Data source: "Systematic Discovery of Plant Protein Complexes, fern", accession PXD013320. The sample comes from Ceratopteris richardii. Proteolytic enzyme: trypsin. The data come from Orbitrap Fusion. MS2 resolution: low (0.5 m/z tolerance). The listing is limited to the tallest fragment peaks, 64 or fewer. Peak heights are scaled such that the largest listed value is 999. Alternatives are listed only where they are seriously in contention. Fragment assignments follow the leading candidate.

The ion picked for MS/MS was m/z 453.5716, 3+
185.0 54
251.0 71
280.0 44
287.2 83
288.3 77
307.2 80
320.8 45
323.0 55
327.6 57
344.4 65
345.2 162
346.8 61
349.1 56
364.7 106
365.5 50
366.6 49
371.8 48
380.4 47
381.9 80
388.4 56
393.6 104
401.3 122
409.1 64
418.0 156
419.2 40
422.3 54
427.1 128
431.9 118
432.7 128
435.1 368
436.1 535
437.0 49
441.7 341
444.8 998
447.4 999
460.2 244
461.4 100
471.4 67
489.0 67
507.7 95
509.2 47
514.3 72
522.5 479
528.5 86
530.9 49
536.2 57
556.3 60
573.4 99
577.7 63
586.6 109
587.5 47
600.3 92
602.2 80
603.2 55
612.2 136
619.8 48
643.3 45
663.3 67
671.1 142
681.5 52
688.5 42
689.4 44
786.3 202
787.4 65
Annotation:
460.2,y3 +RER
573.4,y4 +L
381.9,y10+++
528.5,b10++
427.1,b4-NH3
393.6,b8++ or y7++
786.3,b8 or y7
461.4,y3 M+1
Possible identities:
- ESLNEAAALRER	0.80
Neutral mass: 1357.693 Da